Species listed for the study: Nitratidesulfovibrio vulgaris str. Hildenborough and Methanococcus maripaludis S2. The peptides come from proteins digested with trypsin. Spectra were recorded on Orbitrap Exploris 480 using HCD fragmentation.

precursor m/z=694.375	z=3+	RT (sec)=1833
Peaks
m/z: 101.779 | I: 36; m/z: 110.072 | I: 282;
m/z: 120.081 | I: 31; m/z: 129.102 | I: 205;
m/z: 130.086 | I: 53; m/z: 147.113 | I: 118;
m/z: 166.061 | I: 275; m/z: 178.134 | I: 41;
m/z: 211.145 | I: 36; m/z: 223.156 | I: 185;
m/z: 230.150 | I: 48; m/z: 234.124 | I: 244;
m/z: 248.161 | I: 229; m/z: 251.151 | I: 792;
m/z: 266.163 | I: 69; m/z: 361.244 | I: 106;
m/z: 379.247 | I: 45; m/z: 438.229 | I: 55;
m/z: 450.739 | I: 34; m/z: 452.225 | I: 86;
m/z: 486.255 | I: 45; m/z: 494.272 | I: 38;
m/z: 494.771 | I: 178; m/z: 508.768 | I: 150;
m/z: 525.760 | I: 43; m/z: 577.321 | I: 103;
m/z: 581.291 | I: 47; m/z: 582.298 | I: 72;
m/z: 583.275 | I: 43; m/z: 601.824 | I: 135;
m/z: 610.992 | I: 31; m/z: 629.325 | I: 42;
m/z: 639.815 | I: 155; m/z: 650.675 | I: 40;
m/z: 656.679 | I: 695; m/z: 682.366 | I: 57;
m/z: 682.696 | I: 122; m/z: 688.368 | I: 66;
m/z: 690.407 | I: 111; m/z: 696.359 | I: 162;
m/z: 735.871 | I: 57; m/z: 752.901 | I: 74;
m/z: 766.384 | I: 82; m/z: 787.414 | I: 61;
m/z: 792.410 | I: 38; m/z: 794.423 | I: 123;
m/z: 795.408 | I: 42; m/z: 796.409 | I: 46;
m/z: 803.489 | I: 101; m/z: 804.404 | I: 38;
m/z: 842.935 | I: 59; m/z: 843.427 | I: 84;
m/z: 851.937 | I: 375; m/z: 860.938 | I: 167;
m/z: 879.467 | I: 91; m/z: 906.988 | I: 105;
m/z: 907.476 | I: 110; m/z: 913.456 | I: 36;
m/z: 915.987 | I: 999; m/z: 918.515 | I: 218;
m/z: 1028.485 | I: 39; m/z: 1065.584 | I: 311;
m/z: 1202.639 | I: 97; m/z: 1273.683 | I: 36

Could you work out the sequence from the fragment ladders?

The precursor's neutral mass is 2080.103 Da, given m/z 694.375 and charge 3+.

y series, reading in from the C-terminus, initial value water plus a proton (19.018):
y1 147.113: +128.095 = K
y2 248.161: +101.048 = T
y3 361.244: +113.083 = L/I
y5 577.321: +216.077 = maybe C + L/I, or D + T, or E + S; order not shown
y6 690.407: +113.086 = L/I
y7 803.489: +113.082 = L/I
y8 918.515: +115.026 = D
y9 1065.584: +147.069 = F
y10 1202.639: +137.055 = H
y11 1273.683: +71.044 = A
Whole peptide (MH+) minus the last y ion: 807.43 = a gap, not read here

b ladder, read from the N-terminal end, beginning with a proton (1.007):
b2 251.151: +250.144 = maybe H + L/I; order not shown
b3 379.247: +128.096 = K
b4 494.272: +115.025 = D
b? 879.467: +385.195 = a gap, not read here

From b 494.272, y 1273.683 and the neutral mass: 314.16 = maybe K + W; order not shown

These steps get as far as <250.144>KD<314.16>AHFDLL<216.077>LTK, leaving the gaps open. L stands for leucine or isoleucine, which have the same mass.

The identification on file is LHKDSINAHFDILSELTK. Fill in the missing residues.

The gap of 250.144 is LH, calculated 250.143.
The gap of 314.16 is SIN, calculated 314.159.
The gap of 216.077 is SE, calculated 216.075.
Total: 2080.095 Da calculated, 2080.103 Da from the precursor.

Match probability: 0.99
Annotated peaks:
* 915.99 = y16^2
* 251.15 = b2
* 656.68 = y17^3
* 851.94 = y15^2
* 1065.58 = y9
* 110.07 = imm. H
* 248.16 = y2
* 918.52 = y8
* 129.10 = y1-H2O
* 223.16 = a2
* 860.94 = b15^2
* 696.36 = b12^2
* 639.82 = b11^2
* 508.77 = b9^2
* 601.82 = y10^2
* 794.42 = y14^2
* 147.11 = y1
* 690.41 = y6
* 907.48 = y16-NH3^2
* 361.24 = y3
* 906.99 = y16-H2O^2
* 577.32 = y5
* 803.49 = y7
* 1202.64 = y10
* 879.47 = b8
* 843.43 = y15-NH3^2
* 752.90 = b13^2
* 582.30 = b10^2
* 266.16 = int. HK
* 688.37 = p-H2O^3
* 787.41 = b14-H2O^2
* 842.94 = y15-H2O^2
* 130.09 = y1-NH3
* 230.15 = y2-H2O
* 796.41 = b14^2
* 379.25 = b3
* 494.27 = b4
* 1273.68 = y11
* 120.08 = imm. F
* 610.99 = y16^3